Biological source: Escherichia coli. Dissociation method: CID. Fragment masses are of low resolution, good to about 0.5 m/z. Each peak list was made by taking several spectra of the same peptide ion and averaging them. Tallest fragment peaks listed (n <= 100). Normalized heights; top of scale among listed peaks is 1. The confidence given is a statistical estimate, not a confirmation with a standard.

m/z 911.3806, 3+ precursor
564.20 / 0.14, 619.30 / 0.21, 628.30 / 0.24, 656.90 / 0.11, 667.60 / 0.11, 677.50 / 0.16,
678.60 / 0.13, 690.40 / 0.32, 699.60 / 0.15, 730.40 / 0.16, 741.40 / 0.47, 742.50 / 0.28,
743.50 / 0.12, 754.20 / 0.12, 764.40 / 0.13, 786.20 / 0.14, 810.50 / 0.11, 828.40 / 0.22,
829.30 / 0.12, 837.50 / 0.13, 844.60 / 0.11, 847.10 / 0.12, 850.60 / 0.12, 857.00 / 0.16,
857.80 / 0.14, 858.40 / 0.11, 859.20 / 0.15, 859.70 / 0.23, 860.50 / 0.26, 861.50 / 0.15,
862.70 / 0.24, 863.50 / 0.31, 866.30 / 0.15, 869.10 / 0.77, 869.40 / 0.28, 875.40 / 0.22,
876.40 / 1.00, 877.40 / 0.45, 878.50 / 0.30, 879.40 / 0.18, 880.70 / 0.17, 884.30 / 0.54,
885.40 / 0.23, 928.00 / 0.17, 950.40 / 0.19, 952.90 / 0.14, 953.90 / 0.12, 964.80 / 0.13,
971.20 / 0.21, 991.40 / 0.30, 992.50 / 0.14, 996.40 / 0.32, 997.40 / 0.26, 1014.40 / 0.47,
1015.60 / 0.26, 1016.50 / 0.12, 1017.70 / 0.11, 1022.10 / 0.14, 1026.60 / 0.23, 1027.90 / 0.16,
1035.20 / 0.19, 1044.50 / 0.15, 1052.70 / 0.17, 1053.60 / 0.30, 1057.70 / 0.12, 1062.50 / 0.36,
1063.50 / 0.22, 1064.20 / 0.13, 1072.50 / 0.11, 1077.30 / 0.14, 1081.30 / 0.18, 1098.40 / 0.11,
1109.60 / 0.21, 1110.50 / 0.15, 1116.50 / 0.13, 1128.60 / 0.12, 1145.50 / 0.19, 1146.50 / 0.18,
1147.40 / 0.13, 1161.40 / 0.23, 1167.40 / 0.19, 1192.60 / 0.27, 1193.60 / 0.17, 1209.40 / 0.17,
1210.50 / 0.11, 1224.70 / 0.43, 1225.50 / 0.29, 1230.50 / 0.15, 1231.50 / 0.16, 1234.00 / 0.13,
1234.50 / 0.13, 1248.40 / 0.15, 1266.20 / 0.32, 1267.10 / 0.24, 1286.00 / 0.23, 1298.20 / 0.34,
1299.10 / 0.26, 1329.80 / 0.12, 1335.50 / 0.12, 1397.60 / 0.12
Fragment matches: {"y5+": 619.30, "y6+ +A": 690.40, "y7+ +W": 876.40, "y8+ +D": 991.40, "y9+ +A": 1062.50, "y12+ +GMM(ox)": 1397.60, "y17++": 952.90, "y18++ +S": 996.40, "y20++ +II": 1109.60, "y22++ +DD": 1224.70, "y23++ +M(ox)": 1298.20, "b5+": 628.30, "b6+ +I": 741.40, "b7+ +S": 828.40, "b9+ +GE": 1014.40, "b10+ +F": 1161.40, "b12+ +SS": 1335.50, "b18++": 1022.10, "b19++ +A": 1057.70, "y7-H2O+": 858.40, "b11-H2O+": 1230.50, "b6+ iso1": 742.50, "b7+ iso1": 829.30, "y7+ iso1": 877.40, "y8+ iso1": 992.50, "b9+ iso1": 1015.60, "y9+ iso1": 1063.50}
Peptide call: HM(ox)DDIISGEFSSGMM(ox)ADWANDDKK
Confidence: toss-up, 50%
Other contenders: HM(ox)DDIISGEFSSGM(ox)MADWANDDKK (toss-up, 50%)
Protein match: Ketol-acid reductoisomerase (NADP(+)) (ilvC, P05793)
Location: 303-326